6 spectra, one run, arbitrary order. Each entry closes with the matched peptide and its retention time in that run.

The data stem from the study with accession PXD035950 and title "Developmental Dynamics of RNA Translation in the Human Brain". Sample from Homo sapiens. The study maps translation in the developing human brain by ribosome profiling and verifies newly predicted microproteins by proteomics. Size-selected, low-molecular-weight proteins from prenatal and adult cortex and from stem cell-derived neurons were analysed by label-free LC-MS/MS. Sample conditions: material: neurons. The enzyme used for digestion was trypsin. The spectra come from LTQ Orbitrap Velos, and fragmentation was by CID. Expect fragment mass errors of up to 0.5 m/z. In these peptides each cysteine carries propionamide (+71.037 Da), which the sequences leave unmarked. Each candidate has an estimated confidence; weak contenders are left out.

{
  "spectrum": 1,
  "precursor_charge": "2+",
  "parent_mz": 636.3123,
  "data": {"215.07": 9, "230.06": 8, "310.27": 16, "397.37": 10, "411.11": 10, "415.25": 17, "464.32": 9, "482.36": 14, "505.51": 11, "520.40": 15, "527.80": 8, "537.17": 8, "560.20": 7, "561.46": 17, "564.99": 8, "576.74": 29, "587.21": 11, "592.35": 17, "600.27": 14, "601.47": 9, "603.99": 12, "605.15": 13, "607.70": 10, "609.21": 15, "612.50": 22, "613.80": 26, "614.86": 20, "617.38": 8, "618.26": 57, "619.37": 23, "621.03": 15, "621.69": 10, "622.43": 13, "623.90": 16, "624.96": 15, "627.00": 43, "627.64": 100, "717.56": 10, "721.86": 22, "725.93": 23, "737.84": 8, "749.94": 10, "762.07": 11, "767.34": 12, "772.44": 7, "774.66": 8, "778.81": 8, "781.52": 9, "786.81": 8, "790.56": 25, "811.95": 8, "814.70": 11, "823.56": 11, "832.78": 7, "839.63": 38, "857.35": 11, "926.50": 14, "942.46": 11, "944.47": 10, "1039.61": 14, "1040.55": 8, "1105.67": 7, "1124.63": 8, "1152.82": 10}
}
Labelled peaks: y4 (411.11); y5 (482.36); y8 (857.35); y9 (944.47); b2 (215.07); b4 (415.25); b7 (790.56); b11 (1152.82); y3-H2O (230.06); y5-H2O (464.32); y9-H2O (926.50); y10-H2O (1039.61); b3-H2O (310.27); b4-H2O (397.37); b7-H2O (772.44); a11 (1124.63); p-H2O++ (627.64); y10-H2O isotope (1040.55)
Sequence: LTISPDYAYGAT
Match probability: 99%
RT: 68.7 min

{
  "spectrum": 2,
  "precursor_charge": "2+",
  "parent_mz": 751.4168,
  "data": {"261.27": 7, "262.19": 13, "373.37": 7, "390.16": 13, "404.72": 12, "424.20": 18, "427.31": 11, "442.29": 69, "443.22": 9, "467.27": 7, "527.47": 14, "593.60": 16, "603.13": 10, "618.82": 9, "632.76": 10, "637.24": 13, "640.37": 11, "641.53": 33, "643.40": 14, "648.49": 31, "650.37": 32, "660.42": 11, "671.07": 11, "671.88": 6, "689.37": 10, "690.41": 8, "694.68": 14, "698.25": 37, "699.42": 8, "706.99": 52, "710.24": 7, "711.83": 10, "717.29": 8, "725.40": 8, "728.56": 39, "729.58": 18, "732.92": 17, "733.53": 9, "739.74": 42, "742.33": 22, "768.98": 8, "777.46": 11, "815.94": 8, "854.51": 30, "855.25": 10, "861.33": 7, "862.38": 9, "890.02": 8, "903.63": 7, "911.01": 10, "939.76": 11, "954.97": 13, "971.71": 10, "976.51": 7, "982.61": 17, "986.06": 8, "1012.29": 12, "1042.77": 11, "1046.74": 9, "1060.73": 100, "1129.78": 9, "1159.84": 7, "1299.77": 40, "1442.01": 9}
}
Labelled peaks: y4 (373.37); y7 (648.49); y11 (1060.73); y12 (1159.84); b4 (442.29); b6 (640.37); b8 (854.51); b10 (982.61); b11 (1129.78); b13 (1299.77); b4-H2O (424.20); a7 (725.40); p-H2O++ (742.33); b4 isotope (443.22)
Sequence: QVDVPTLTGAFGILA
Match probability: 98%
RT: 116.9 min

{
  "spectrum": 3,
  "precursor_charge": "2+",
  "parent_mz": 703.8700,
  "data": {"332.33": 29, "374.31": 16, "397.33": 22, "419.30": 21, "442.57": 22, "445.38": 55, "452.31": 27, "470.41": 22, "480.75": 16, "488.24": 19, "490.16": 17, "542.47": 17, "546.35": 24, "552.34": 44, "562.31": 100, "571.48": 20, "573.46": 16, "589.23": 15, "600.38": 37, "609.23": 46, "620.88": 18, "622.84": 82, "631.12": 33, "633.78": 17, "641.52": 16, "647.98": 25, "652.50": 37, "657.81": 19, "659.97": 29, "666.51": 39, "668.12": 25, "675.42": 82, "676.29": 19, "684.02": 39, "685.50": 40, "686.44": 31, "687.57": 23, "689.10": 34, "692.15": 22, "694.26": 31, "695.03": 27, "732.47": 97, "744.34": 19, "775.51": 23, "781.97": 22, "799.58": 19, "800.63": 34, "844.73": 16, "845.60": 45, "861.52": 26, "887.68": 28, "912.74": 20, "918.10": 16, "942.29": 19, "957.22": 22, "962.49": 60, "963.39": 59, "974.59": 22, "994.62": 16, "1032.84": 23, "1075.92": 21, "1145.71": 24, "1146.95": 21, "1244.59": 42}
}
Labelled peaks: y6 (562.31); y7 (675.42); y8 (861.52); y9 (962.49); b3 (332.33); b4 (445.38); b5 (546.35); b6 (732.47); b7 (845.60); b10 (1145.71); b11 (1244.59); y5-NH3 (488.24); y7 isotope (676.29)
Sequence: FALITWIGENVSG
Match probability: 99%
RT: 113.1 min

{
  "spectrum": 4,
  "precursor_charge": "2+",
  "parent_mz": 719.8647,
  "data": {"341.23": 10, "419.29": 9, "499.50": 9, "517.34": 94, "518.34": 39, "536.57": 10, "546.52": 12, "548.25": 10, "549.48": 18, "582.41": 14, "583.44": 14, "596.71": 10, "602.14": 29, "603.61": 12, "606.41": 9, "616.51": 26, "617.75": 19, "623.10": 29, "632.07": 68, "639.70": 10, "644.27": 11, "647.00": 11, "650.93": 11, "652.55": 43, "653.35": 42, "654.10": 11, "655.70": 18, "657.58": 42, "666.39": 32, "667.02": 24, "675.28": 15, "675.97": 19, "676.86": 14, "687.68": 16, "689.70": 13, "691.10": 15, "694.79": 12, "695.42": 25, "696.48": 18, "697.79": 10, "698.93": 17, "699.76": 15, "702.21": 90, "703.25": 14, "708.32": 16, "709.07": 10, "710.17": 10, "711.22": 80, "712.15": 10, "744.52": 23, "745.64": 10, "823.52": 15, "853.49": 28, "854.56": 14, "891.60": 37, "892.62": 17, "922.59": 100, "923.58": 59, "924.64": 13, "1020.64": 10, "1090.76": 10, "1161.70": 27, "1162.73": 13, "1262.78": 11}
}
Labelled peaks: y6 (517.34); y7 (616.51); y8 (744.52); y9 (891.60); y10 (1020.64); b4 (419.29); b5 (548.25); b6 (695.42); b7 (823.52); b8 (922.59); b10 (1090.76); b11 (1161.70); b12 (1262.78); b12++ (632.07); p-H2O++ (711.22); y6 isotope (518.34); y8 isotope (745.64); y9 isotope (892.62); b8 isotope (923.58); b11 isotope (1162.73)
Sequence: FAAEEFKVPAATSA
Match probability: 99%
RT: 69.2 min

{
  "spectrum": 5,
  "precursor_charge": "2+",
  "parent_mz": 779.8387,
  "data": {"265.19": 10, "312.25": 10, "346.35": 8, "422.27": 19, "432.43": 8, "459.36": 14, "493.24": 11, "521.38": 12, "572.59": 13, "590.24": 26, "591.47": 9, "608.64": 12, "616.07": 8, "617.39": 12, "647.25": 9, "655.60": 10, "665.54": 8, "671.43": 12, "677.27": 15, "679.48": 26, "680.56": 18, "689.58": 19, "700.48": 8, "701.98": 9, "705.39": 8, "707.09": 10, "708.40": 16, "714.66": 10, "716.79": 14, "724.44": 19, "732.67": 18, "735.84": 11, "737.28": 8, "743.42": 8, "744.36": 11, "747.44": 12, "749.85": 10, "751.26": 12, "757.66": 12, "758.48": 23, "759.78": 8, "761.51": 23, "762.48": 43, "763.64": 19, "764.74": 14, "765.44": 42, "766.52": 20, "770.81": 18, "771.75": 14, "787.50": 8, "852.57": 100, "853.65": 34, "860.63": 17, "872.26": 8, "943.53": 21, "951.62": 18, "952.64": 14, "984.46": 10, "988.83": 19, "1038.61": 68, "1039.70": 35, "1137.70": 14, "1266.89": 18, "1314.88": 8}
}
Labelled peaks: y3 (432.43); y5 (708.40); y6 (765.44); y7 (852.57); y8 (951.62); y9 (1038.61); y10 (1137.70); b3 (422.27); b4 (521.38); y6-H2O (747.44); a2 (265.19); a6 (679.48); y6 isotope (766.52); y7 isotope (853.65); y9 isotope (1039.70)
Sequence: YEEVSVSGFEEFH
Match probability: 99%
RT: 73.5 min

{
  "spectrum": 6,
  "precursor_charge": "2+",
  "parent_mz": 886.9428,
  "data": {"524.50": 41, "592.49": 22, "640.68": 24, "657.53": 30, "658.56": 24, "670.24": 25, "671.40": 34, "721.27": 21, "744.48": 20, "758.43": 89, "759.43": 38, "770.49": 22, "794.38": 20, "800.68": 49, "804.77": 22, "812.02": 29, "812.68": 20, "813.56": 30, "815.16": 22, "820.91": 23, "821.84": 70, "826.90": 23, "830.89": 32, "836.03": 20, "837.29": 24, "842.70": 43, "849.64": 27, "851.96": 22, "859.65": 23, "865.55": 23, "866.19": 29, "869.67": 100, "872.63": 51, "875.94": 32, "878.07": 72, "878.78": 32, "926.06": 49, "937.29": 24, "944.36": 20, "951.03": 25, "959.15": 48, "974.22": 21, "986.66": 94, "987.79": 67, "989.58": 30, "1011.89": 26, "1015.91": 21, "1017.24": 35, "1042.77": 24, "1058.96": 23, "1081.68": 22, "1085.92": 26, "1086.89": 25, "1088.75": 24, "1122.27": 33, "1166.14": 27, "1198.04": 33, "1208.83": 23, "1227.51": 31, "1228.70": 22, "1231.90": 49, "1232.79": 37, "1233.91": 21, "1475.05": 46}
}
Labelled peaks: y6 (657.53); y7 (758.43); y9 (986.66); y10 (1085.92); y11 (1232.79); y13 (1475.05); b9 (1015.91); b5-NH3 (524.50); b7-NH3 (770.49); p-H2O++ (878.07); y7 isotope (759.43); y9 isotope (987.79); y11 isotope (1233.91)
Sequence: QGLLEFVDITATNHTN
Match probability: 99%
RT: 96.2 min